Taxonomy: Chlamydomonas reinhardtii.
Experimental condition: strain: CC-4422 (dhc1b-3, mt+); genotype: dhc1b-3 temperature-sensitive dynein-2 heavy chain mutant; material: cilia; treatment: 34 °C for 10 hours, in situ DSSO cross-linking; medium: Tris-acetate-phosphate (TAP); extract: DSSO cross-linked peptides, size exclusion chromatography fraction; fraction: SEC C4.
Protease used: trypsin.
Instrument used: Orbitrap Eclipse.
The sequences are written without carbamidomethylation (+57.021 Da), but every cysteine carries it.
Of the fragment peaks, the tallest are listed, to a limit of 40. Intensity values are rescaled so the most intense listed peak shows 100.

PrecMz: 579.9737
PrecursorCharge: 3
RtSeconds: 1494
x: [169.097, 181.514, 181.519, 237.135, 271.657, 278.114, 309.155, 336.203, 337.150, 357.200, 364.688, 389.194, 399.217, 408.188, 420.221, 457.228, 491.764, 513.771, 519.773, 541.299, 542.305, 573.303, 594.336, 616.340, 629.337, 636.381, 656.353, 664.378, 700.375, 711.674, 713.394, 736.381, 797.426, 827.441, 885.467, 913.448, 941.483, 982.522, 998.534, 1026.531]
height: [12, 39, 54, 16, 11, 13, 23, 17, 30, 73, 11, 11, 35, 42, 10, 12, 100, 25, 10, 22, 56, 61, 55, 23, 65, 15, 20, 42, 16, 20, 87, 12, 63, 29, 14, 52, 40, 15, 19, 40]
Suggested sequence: VHVLSGAYNPASPAAQR
Estimated probability: 99%
Alternatives: -
Formula: C76H120N24O23
Calculated monoisotopic mass: 1736.8958 Da
Error: +2.0 ppm
Backbone bonds with an ion: 8 of 16
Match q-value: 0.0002
From protein: Elongation factor Tu, chloroplastic (CHLRE_13g564950v5, A0A2K3CZ67)
Protein positions: 500-516
Taxon: Chlamydomonas reinhardtii
Order not fixed by the main ion series: V1-H2, L4-A7, P13-R17
Fragment annotation: {"y5": 542.305, "y5++": 271.657, "y6": 629.337, "y7": 700.375, "y8": 797.426, "y8++": 399.217, "b2": 237.135, "b3": 336.203, "b7": 664.378, "b8": 827.441, "b9": 941.483, "b10++": 519.773, "a7": 636.381}
Likely also present: RGLESAGGGQLPPVTSGR/3 at m/z 580.31, with y4 420.221, y6 616.340, y7 713.394, b10 913.448, b11 1026.531